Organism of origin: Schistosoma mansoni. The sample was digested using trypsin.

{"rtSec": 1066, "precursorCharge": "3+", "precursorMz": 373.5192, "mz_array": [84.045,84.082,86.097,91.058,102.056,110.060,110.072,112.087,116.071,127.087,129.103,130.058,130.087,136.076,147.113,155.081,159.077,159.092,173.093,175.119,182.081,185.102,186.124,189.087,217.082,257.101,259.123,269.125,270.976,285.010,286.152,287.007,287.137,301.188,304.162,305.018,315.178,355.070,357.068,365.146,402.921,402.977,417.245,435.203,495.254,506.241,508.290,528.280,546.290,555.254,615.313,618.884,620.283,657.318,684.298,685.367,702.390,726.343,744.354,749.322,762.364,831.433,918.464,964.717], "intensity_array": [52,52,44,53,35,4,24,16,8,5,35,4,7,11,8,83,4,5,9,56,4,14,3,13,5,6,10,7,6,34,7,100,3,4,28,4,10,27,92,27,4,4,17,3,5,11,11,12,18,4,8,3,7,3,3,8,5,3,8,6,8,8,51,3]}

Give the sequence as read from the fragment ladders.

The 3+ precursor at m/z 373.5192 corresponds to a neutral mass of 1117.536 Da.

Starting from water plus a proton (19.018), the y series reads from the C-terminus:
y1 175.119: +156.101 = R
y2 304.162: +129.043 = E
y3 417.245: +113.083 = L/I
y4 546.290: +129.045 = E
y5 702.390: +156.100 = R
y6 831.433: +129.043 = E
y7 918.464: +87.031 = S
What remains between the final y ion and the whole peptide (MH+)? 200.08 = a gap (could be A + E, in either order)

Result: <200.08>SERELER, incomplete where a mass is shown. Any L could be I.

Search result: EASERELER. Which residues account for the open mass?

200.08: EA, 200.080 by calculation
Peptide mass: 1117.536 Da (calculated).

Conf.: very high
Fragment matches: y_1 = 175.12 | imm. E-H2O = 84.05 | y_7 = 918.46 | imm. L/I = 86.10 | a_1 = 102.06 | y_2 = 304.16 | y_4 = 546.29 | y_3 = 417.25 | imm. R-NH3 = 112.09 | y_4-H2O = 528.28 | a_2 = 173.09 | y_6 = 831.43 | y_5-NH3 = 685.37 | y_2-H2O = 286.15 | y_5 = 702.39 | y_8(2+) = 495.25 | b_5-H2O = 555.25 | b_5(2+) = 287.14 | b_6-H2O = 684.30